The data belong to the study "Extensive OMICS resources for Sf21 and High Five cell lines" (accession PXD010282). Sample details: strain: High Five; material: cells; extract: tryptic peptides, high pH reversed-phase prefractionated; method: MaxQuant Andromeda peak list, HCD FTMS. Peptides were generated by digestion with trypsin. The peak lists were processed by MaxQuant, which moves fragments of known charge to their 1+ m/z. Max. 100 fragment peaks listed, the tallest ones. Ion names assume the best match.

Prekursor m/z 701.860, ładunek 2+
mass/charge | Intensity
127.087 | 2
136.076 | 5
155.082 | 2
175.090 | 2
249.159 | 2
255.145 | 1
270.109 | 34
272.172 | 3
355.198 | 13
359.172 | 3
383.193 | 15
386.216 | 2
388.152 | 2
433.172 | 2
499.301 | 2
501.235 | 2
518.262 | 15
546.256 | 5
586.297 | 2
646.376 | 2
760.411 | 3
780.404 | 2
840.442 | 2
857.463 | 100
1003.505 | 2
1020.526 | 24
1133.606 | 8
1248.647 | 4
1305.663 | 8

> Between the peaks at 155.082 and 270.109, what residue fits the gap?
gap=115.027; residue=aspartate (D); residue mass=115.027

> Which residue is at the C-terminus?
Arginine, symbol R.

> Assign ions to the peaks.
272.172 [y2]; 386.216 [y3]; 499.301 [y4]; 760.411 [y6]; 857.463 [y7]; 1020.526 [y8]; 1133.606 [y9]; 1248.647 [y10]; 1305.663 [y11]; 155.082 [b2]; 270.109 [b3]; 383.193 [b4]; 546.256 [b5]; 255.145 [y2-NH3]; 840.442 [y7-NH3]; 1003.505 [y8-NH3]; 127.087 [a2]; 355.198 [a4]; 518.262 [a5]; 359.172 [PNF internal]; 586.297 [PNFIN internal]; 136.076 [imm. Y]

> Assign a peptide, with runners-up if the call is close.
- PGDLYPNFINPR [firm, 99%]

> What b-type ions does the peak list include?
b2, b3, b4 and b5.

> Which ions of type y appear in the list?
y2, y3, y4, y6, y7, y8, y9, y10 and y11.

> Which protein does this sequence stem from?
Mannosyl-oligosaccharide alpha-1,2-mannosidase IA (O18498, Spodoptera frugiperda), residues 389 to 400 (not unique: other genes encoding it, 3).

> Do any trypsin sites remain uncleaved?
None present.